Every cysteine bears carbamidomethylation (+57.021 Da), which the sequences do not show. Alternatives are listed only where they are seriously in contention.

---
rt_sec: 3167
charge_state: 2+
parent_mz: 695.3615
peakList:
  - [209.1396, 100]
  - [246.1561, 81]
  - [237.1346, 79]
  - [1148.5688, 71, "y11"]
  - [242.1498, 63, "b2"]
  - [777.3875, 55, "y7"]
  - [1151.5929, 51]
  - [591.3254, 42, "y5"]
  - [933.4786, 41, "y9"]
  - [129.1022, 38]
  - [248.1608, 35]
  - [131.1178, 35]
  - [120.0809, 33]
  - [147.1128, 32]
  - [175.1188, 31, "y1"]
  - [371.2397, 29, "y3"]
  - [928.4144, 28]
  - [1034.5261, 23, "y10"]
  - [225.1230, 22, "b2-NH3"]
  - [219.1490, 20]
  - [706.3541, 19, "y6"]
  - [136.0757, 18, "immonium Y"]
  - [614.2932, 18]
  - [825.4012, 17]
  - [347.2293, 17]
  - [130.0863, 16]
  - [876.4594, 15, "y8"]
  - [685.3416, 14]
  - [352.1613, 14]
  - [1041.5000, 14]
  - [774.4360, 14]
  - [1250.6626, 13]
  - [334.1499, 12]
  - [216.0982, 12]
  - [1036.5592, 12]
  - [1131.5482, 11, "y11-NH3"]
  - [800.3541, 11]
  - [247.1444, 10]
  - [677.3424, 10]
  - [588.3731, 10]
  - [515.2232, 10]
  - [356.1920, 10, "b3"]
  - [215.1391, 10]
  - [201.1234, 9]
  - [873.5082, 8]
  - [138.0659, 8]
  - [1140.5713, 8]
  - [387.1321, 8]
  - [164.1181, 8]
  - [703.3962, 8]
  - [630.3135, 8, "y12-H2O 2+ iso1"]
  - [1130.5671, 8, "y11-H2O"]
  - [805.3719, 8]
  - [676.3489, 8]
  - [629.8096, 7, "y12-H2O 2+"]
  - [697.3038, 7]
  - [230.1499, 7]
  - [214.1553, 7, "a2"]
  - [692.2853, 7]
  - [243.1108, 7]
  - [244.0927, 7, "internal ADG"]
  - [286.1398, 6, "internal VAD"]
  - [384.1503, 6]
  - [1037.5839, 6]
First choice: LQNTGVADGYPVR
Probability correct: 99%
Modified residues: none
Theoretical neutral mass: 1388.7048 Da
Explained intensity: 36%
Backbone bonds with an ion: 9 of 12
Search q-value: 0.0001
Species: Homo sapiens
Stretches of unproven order: L1-Q2, G9-Y10, P11-V12
Probable co-eluting peptide: HVDYVADQIVTK [z=2] - 147.11 y1; 237.13 b2; 248.16 y2; 347.23 y3; 352.16 b3; 515.22 b4; 588.37 y5; 614.29 b5; 703.40 y6; 774.44 y7; 800.35 b7; 873.51 y8; 928.41 b8; 1041.50 b9; 1140.57 b10; 1151.59 y10; 1250.66 y11

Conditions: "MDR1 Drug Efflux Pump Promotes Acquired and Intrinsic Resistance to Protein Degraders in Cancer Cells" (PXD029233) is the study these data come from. The sample under study is from Homo sapiens. Sample details: strain: SUM159; material: cancer cells; resistance: MZ1-resistant; extract: total proteome. Peptides were produced with trypsin as the protease. Fragmentation by HCD.